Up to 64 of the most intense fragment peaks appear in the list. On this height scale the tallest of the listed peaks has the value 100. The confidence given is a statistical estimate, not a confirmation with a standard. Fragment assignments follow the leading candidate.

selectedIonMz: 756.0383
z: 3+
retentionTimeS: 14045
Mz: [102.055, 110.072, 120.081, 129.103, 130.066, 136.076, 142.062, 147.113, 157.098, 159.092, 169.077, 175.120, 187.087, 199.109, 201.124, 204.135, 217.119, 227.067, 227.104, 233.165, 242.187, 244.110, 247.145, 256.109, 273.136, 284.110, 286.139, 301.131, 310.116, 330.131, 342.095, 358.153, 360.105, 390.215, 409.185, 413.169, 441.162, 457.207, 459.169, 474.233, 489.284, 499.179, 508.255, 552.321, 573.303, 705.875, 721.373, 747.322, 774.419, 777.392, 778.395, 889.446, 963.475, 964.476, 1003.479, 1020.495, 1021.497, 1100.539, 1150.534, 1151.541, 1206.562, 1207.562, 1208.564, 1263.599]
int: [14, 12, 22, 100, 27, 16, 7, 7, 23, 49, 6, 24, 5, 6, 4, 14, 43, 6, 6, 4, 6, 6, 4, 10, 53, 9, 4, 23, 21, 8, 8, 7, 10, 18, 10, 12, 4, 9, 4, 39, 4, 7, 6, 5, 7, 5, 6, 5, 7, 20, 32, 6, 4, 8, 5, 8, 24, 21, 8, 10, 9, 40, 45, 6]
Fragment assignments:
ion	m/z
y1 +K	147.11
y2 +G	204.14
y3 +W	390.22
y4 +V	489.28
y7 +GDI	774.42
y8 +D	889.45
y9 +N	1003.48
y10 +P	1100.54
y11 +Y	1263.60
b2 +GV	157.10
b3 +E	286.14
a2	129.10
int DDV	330.13
int EDD-H2O	342.10
int EDD	360.11
int PNDGD	499.18
int FIKY	552.32
immonium E	102.06
immonium F	120.08
immonium Y	136.08
immonium W	159.09
Best candidate: GVEDDVFIKYPNDGDIVWGK (confident)
Elemental formula: C104H152N24O33 | Intensity explained: 37% | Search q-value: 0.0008 | Precursor neutral mass: 2265.093 Da

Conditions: Experimental condition: organism: human gut metagenome; material: feces; clinical group: healthy. The digest was prepared with trypsin. Peptides were fragmented with HCD and the spectra were recorded on orbitrap.